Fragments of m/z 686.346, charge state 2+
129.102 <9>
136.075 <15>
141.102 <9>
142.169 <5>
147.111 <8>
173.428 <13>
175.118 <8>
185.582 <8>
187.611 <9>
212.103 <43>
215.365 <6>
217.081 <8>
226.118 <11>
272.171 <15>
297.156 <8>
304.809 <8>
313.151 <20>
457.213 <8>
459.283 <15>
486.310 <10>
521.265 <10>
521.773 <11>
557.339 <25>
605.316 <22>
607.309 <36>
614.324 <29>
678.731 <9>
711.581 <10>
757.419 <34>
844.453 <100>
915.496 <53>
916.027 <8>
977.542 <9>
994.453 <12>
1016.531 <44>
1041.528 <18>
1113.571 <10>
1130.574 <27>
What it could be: {"GSPNTASAEATLPR": "99%"}
Modified residues: none | Formula: C56H94N18O22 | Source protein: Integrator complex assembly factor BRAT1 (BRAT1, Q6PJG6)
Ions assigned:
- y1, 175.118
- PN internal, 212.103
- y2, 272.171
- PNT internal, 313.151
- b5, 457.213
- y4, 486.310
- y5, 557.339
- y12-H2O²⁺, 605.316
- y12²⁺, 614.324
- y7, 757.419
- y8, 844.453
- y9, 915.496
- y10, 1016.531
- y11-NH3, 1113.571
- y11, 1130.574

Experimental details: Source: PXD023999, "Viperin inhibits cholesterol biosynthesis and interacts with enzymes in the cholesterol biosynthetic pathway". In terms of species, the sample is from Homo sapiens. Sample details: strain: HEK293T; material: cells; genotype: 3x-FLAG empty vector; treatment: anti-FLAG pull-down; extract: anti-FLAG immunoprecipitation. Protein cleavage by trypsin. MS2 spectra: HCD, acquired on Orbitrap Fusion.